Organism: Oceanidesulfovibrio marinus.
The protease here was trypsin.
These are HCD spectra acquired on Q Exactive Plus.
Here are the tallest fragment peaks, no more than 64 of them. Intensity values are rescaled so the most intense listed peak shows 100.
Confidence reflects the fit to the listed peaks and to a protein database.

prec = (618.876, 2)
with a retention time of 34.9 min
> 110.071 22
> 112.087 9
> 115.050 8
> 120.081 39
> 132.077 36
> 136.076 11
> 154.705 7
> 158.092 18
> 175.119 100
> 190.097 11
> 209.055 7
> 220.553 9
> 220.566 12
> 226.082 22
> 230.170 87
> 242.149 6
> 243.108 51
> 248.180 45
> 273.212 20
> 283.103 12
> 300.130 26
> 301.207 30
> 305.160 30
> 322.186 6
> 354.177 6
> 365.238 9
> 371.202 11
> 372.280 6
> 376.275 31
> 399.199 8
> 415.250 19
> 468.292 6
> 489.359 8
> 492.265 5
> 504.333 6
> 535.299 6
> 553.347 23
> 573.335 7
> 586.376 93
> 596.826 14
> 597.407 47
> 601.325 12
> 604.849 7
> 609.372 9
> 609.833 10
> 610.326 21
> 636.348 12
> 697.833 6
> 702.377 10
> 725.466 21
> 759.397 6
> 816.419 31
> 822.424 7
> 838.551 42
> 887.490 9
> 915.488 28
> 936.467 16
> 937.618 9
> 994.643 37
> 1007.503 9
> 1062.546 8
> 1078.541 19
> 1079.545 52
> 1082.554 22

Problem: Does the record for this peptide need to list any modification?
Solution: No, none.

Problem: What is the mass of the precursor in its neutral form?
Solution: The value is 1235.737 Da, the product of (m/z − 1.00728) and 2.

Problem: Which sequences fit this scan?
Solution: NQGVLQPILVR (99%)

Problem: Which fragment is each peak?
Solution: imm. R-NH3 (112.087) | y1-NH3 (158.092) | y1 (175.119) | b2-NH3 (226.082) | b2 (243.108) | b3-NH3 (283.103) | b3 (300.130) | a4 (371.202) | b4 (399.199) | y5 (597.407) | y6 (725.466) | y7 (838.551) | y8 (937.618) | y9 (994.643)

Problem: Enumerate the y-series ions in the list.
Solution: y1, y5, y6, y7, y8 and y9.